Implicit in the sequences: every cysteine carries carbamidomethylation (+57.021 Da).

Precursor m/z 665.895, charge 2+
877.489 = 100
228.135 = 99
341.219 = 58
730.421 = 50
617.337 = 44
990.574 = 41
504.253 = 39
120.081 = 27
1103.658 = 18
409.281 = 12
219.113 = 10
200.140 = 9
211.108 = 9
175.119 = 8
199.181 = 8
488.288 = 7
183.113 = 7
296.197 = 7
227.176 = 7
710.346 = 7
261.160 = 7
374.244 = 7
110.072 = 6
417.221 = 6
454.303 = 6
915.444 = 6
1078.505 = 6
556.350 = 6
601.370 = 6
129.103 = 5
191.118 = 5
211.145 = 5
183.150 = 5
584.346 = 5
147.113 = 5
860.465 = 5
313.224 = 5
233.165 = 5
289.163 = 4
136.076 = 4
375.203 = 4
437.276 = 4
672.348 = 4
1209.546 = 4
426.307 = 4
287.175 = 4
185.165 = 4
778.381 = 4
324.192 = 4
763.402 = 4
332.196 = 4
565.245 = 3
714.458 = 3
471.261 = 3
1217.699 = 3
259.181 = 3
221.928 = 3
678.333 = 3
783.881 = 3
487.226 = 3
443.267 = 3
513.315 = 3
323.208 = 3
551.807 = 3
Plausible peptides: {"LNLLFLLSQNR": "high"}
Formula: C61H103N17O16 | Species: Homo sapiens | Neutral mass: 1329.775 Da | Residues the ladder does not order: none
Interpreted peaks:
m/z 175.119: y1
m/z 289.163: y2
m/z 417.221: y3
m/z 504.253: y4
m/z 617.337: y5
m/z 730.421: y6
m/z 877.489: y7
m/z 990.574: y8
m/z 1103.658: y9
m/z 1217.699: y10
m/z 228.135: b2
m/z 341.219: b3
m/z 454.303: b4
m/z 601.370: b5
m/z 714.458: b6
m/z 487.226: y4-NH3
m/z 860.465: y7-NH3
m/z 211.108: b2-NH3
m/z 323.208: b3-H2O
m/z 324.192: b3-NH3
m/z 437.276: b4-NH3
m/z 584.346: b5-NH3
m/z 200.140: a2
m/z 313.224: a3
m/z 426.307: a4
m/z 199.181: int(LL-CO)
m/z 227.176: int(LL)
m/z 233.165: int(LF-CO)
m/z 261.160: int(LF)
m/z 374.244: int(LLF)
m/z 488.288: int(NLLF)
m/z 120.081: imm(F)

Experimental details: Sample: Homo sapiens. Experimental condition: material: kidney tissue; method: LC-MS/MS, Q Exactive HF. Fragment ions were generated by HCD.